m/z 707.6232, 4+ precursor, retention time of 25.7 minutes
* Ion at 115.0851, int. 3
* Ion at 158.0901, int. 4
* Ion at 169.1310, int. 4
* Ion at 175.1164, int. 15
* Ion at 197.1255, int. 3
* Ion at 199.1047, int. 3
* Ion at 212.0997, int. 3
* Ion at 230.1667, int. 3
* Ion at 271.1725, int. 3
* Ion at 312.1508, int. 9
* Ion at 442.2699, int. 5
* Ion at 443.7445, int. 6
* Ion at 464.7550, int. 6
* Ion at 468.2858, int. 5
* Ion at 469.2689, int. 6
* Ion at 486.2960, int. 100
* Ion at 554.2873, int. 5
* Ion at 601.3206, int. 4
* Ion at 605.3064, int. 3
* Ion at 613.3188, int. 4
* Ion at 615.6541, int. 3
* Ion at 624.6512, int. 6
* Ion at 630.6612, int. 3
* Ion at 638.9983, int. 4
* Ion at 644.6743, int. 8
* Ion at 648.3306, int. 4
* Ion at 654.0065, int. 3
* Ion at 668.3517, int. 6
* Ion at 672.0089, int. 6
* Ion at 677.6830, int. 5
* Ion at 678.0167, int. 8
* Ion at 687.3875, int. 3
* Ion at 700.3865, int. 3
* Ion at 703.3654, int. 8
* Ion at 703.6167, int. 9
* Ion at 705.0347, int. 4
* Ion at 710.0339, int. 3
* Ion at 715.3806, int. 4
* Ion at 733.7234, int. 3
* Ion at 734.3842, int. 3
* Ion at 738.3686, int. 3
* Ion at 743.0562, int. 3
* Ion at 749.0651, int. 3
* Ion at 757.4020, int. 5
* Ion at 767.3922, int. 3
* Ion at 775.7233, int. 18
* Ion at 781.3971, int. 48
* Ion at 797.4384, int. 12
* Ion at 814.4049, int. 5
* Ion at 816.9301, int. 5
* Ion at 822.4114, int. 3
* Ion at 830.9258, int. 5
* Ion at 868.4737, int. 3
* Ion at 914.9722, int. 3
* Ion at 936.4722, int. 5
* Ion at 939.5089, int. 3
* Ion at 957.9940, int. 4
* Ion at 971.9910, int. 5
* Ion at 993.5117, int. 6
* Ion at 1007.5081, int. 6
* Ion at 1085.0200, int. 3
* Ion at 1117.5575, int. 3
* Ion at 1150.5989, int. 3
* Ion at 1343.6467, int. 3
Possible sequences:
* [+229.1629]-AREEGRAPEQRPAPNAAPVDPTLR (secure, 99%)
Precursor error: -14.7 ppm; Matched intensity: 70%; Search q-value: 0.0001; Species: Mus musculus; Measured neutral mass: 2826.464 Da; Stretches of unproven order: A1-E4, G5-R6, P8-E9, Q10-A13, P14-N15, P21-L23
Explained peaks:
158.0901 → y1-NH3
169.1310 → int PV-CO
175.1164 → y1
197.1255 → int PV
199.1047 → int PT
212.0997 → int PN
230.1667 → tag ion
271.1725 → y2-NH3
312.1508 → int PVD
464.7550 → b6^2
468.2858 → y4-H2O
469.2689 → y4-NH3
486.2960 → y4
601.3206 → y5
613.3188 → b9^2
654.0065 → b16^3
677.6830 → b17^3
678.0167 → b17^3 13C
687.3875 → a4
700.3865 → y6
703.3654 → p-NH3^4
703.6167 → p-NH3^4 13C
705.0347 → y20^3
710.0339 → b18^3
715.3806 → b4
743.0562 → b19^3
781.3971 → b20^3
797.4384 → y7
830.9258 → b13-NH3^2
868.4737 → y8
914.9722 → y17^2
936.4722 → b15-NH3^2
939.5089 → y9
971.9910 → b16-NH3^2
1007.5081 → b17-NH3^2
1150.5989 → y11

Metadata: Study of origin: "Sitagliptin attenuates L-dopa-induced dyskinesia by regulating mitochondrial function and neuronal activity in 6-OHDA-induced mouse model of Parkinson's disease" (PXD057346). The sample comes from Mus musculus. Sample conditions: run type: fraction series; material: striatum; mixed conditions: vehicle + L-dopa and sitagliptin + L-dopa; fraction: fraction 01. The digesting enzyme was trypsin. The mass spectrometer used was Orbitrap Exploris 240, with HCD as the fragmentation method.